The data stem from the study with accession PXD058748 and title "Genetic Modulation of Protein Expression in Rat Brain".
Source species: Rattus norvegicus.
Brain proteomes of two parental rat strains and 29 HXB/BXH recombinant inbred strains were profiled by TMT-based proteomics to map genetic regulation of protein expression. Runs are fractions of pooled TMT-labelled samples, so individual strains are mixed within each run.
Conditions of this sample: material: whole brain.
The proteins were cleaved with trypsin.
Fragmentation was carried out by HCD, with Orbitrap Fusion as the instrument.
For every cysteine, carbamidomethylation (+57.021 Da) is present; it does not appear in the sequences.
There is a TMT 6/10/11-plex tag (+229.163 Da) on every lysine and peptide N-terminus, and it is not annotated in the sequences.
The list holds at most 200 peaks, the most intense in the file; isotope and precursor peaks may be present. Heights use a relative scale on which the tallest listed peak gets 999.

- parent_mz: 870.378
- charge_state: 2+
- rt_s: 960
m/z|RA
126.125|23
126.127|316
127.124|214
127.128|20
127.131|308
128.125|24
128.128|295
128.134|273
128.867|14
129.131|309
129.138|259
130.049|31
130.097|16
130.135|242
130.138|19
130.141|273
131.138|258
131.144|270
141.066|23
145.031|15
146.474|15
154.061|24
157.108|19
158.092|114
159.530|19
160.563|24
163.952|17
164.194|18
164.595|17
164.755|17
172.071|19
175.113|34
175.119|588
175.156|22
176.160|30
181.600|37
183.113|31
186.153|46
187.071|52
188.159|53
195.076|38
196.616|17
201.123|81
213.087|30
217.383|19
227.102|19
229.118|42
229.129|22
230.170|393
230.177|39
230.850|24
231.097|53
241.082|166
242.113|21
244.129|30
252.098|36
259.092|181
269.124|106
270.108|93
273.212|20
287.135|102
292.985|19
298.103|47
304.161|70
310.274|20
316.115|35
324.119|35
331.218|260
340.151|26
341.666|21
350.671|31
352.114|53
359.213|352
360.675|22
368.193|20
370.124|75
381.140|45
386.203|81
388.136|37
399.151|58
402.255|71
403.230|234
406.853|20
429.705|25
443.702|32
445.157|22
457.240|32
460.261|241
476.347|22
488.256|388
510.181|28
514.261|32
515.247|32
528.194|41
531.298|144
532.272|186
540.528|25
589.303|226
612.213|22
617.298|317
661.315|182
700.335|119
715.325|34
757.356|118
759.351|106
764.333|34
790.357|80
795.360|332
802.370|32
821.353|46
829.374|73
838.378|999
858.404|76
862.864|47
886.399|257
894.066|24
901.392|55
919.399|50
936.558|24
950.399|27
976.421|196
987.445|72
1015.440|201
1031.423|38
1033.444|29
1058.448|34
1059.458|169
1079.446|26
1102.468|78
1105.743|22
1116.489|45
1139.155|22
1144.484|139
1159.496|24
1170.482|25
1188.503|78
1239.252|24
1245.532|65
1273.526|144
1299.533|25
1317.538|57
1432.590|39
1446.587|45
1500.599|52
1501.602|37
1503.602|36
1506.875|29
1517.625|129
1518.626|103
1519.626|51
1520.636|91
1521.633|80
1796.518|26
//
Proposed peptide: EEEM[Oxidation]GEEEEVER (prob. 0.99)
Modifications: oxidation on M4
Source protein: Chromodomain-helicase-DNA-binding protein 4 (Chd4, E9PU01)
Location: 1289-1300
Protein's organism: Rattus norvegicus
Measured neutral mass: 1738.741 Da
Order taken from the database: none
Peaks accounted for: reporter (126.125); reporter (126.127); reporter (127.124); reporter (127.128); reporter (127.131); reporter (128.125); reporter (128.128); reporter (128.134); reporter (129.131); reporter (129.138); reporter (130.135); reporter (130.138); reporter (130.141); reporter (131.138); reporter (131.144); y1-H2O (157.108); y1-NH3 (158.092); y1 (175.119); tag ion (230.170); y2-NH3 (287.135); GEE-H2O internal (298.103); y2 (304.161); GEE internal (316.115); a1 (331.218); b1 (359.213); EEE-H2O internal (370.124); y3-NH3 (386.203); EEE internal (388.136); y3 (403.230); GEEE internal (445.157); a2 (460.261); b2 (488.256); y4-H2O (514.261); y4-NH3 (515.247); y4 (532.272); a3 (589.303); b3 (617.298); y5 (661.315); b4-CH4SO (700.335); b5-CH4SO (757.356); b4 (764.333); y6 (790.357); b5 (821.353); precursor-CH4SO(2+) (838.378); b6-CH4SO (886.399); y7-H2O (901.392); y7 (919.399); b6 (950.399); y8 (976.421); b7-CH4SO (1015.440); y9-CH4SO (1059.458); b7 (1079.446); b8-CH4SO (1144.484); y10-CH4SO (1188.503); b9-CH4SO (1273.526); y11-CH4SO (1317.538)